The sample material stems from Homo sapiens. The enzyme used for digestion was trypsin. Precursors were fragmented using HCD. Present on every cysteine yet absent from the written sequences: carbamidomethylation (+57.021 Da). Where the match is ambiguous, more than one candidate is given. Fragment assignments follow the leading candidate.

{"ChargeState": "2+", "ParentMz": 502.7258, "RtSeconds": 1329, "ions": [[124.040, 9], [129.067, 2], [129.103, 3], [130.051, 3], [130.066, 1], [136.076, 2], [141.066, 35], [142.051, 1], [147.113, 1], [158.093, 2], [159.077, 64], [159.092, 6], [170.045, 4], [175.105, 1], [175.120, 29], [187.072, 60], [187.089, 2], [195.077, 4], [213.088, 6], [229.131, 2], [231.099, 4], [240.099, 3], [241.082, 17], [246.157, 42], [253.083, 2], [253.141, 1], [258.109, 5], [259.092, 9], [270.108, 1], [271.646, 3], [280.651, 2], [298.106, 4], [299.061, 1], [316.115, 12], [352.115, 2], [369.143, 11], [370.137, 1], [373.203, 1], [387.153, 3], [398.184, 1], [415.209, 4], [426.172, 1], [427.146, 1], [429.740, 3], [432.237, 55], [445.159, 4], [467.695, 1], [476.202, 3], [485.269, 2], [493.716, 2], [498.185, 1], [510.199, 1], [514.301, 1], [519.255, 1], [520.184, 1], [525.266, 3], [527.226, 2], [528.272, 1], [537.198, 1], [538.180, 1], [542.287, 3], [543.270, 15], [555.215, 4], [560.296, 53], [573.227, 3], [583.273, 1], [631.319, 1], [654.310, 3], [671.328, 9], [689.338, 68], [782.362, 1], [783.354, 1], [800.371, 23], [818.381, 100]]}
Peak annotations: {"y6": 818.381, "y5": 689.338, "a2": 159.077, "b2": 187.072, "y3": 432.237, "y4": 560.296, "y2": 246.157, "y1": 175.120, "y6-18": 800.371, "int. EE-18": 241.082, "y4-17": 543.270, "b3": 316.115, "int. EEQ-18": 369.143, "int. EE": 259.092, "y5-18": 671.328, "immonium W": 159.092, "int. EQ": 258.109, "int. EE-28": 231.099, "b3-18": 298.106, "b4": 445.159, "y3-17": 415.209, "y4-18": 542.287, "int. EQ-18": 240.099, "int. EEQ": 387.153, "prec-18(2+)": 493.716, "y2-17": 229.131, "y1-17": 158.093, "y4(2+)": 280.651, "b4-18": 427.146}
Sequence: GEEEQWAR [99%]
Mods: none
Chemical formula: C42H61N13O16
Theoretical neutral mass: 1003.4359 Da
Protein's organism: Homo sapiens